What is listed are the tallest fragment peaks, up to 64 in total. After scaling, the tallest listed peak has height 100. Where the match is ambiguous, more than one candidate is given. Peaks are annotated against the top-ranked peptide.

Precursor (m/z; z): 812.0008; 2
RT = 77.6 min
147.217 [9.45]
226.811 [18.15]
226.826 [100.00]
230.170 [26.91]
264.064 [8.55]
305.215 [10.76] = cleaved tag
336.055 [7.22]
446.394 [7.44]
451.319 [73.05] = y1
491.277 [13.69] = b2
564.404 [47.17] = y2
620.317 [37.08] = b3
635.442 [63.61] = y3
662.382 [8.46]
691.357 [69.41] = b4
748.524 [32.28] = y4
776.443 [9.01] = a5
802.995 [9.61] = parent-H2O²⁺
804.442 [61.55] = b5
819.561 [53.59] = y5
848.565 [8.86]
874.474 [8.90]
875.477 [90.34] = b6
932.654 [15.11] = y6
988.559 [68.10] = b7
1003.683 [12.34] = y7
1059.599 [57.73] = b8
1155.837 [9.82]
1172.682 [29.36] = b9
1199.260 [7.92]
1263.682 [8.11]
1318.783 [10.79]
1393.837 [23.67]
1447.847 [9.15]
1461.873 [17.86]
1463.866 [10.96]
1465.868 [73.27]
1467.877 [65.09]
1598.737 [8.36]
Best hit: (tmtpro)-GEEAIALALK(tmtpro) (99%)
Explained intensity: 63% | Bonds covered: 8 of 9 | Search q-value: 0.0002

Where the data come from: Proteins were cut into peptides with trypsin. Instrument used: Orbitrap Fusion Lumos.